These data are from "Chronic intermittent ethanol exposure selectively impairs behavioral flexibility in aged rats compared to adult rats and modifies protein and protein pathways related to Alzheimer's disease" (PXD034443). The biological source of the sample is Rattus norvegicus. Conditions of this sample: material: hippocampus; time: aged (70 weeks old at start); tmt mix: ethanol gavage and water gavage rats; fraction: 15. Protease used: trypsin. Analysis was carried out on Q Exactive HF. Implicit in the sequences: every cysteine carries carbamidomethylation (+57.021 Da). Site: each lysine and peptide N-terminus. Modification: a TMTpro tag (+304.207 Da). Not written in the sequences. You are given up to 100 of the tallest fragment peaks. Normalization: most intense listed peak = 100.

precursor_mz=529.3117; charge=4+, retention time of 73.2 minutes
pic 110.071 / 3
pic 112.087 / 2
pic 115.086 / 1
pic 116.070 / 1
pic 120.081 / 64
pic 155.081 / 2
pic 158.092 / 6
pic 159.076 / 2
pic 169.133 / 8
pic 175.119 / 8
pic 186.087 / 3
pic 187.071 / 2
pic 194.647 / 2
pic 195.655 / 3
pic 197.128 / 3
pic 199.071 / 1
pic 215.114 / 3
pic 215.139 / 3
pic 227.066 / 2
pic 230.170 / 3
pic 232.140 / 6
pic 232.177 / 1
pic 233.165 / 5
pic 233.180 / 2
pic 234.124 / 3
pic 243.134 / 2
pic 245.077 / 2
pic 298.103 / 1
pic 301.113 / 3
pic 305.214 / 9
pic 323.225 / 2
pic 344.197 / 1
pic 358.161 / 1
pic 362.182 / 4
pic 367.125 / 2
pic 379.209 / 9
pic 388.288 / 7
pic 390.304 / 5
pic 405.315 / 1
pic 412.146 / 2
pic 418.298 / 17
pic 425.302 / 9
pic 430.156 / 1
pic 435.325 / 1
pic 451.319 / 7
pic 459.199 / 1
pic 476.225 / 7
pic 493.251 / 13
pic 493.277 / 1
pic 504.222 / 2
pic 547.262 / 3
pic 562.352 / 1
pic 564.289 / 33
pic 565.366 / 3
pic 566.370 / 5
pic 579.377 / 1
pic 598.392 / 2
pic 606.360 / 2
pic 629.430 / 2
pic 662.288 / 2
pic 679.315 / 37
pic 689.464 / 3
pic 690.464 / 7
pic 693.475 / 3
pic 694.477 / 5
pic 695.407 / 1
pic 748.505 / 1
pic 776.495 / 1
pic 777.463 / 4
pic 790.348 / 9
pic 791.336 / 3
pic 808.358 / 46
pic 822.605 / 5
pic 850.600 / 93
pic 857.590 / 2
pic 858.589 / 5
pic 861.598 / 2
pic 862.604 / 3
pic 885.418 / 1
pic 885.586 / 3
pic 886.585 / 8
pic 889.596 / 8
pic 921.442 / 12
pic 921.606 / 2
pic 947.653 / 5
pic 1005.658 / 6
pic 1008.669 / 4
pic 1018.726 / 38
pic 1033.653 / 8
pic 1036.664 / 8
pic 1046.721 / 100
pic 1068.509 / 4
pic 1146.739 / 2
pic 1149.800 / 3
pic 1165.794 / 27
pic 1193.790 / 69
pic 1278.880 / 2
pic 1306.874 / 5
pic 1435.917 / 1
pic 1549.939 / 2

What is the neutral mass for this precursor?
2113.218 Da, from (m/z − 1.00728) × 4.

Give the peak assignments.
175.119: y_1 +R
232.140: y_2 +G
379.209: y_3 +F
493.251: y_4 +N
564.289: y_5 +A
679.315: y_6 +D
808.358: y_7 +E
921.442: y_8 +I
1068.509: y_9 +F
418.298: b_1 +I
850.600: b_2 +K
947.653: b_3 +P
1046.721: b_4 +V
1193.790: b_5 +F
1306.874: b_6 +I
1435.917: b_7 +E
158.092: y_1-NH3
215.114: y_2-NH3
362.182: y_3-NH3
476.225: y_4-NH3
547.262: y_5-NH3
662.288: y_6-NH3
790.348: y_7-H2O
791.336: y_7-NH3
390.304: a_1
822.605: a_2
1018.726: a_4
1165.794: a_5
1278.880: a_6
159.076: internal-DA-CO
169.133: internal-PV-CO
186.087: internal-AN
187.071: internal-DA
197.128: internal-PV
215.139: internal-IE-CO
227.066: internal-ED-H2O
243.134: internal-IE
245.077: internal-ED
301.113: internal-DAN
344.197: internal-PVF
358.161: internal-IED
430.156: internal-EDAN
629.430: internal-KPV
776.495: internal-KPVF
112.087: imm. R-NH3
120.081: imm. F
305.214: cleaved tag

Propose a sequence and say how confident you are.
IKPVFIEDANFGR
How sure: secure
Other contenders: none close

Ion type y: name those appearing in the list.
y1, y2, y3, y4, y5, y6, y7, y8 and y9.

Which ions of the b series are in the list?
b1, b2, b3, b4, b5, b6 and b7.